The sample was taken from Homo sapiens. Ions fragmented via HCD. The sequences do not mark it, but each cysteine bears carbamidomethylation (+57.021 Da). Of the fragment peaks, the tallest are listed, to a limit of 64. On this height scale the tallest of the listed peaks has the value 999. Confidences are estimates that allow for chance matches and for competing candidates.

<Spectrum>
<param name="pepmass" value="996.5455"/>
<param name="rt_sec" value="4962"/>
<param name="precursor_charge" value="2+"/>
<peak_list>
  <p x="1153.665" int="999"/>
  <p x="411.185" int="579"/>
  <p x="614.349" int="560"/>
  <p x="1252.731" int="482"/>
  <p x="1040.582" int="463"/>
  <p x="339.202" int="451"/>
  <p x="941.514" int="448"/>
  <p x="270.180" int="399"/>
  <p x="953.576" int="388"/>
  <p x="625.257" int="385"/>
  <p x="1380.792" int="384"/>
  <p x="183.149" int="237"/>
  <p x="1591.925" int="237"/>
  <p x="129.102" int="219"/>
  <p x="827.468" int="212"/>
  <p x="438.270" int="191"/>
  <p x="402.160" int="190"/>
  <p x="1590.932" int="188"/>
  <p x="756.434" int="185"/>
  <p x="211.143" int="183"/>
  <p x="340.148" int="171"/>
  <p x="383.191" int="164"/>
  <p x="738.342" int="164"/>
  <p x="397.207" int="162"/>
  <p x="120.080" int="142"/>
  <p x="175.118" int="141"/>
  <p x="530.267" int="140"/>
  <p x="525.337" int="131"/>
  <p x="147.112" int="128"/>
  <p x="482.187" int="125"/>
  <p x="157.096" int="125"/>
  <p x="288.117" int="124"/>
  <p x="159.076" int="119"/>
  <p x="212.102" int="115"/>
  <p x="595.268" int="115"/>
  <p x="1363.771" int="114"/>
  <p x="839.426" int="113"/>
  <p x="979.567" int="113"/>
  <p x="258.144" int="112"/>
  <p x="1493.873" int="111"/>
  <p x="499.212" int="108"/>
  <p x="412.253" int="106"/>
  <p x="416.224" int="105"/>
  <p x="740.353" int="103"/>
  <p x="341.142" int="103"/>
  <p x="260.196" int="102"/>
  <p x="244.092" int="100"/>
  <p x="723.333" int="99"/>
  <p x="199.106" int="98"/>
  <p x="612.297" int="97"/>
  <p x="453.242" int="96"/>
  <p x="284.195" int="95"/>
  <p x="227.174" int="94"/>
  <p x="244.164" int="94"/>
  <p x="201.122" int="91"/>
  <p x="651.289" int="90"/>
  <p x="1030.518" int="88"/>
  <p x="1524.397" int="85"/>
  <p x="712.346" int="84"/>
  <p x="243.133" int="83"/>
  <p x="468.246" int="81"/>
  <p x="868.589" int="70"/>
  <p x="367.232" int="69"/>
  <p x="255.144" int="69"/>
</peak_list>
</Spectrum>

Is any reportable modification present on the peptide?
None to report.

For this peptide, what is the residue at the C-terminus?
Arginine, symbol R.

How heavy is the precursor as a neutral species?
From (m/z − 1.00728) × 2 we get 1991.076 Da.

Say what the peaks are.
y(1) 175.118 | y(4) 416.224 | y(5) 530.267 | y(7) 756.434 | y(8) 827.468 | y(9) 941.514 | y(10) 1040.582 | y(11) 1153.665 | y(12) 1252.731 | y(13) 1380.792 | y(14) 1493.873 | y(15) 1590.932 | b(2) 159.076 | b(3) 288.117 | b(4) 402.160 | b(5) 499.212 | b(6) 612.297 | b(7) 740.353 | b(8) 839.426 | y(2)-NH3 255.144 | y(13)-NH3 1363.771 | b(5)-NH3 482.187 | b(6)-NH3 595.268 | b(7)-NH3 723.333 | PL-CO internal 183.149 | PL internal 211.143 | NP internal 212.102 | II internal 227.174 | EN internal 244.092 | PLQ internal 339.202 | ENP internal 341.142 | NAII internal 412.253 | PLQV internal 438.270 | NPLQ internal 453.242 | y(15) 13C 1591.925

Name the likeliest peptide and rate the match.
TGENPLQVLVNAIINSGPR, firm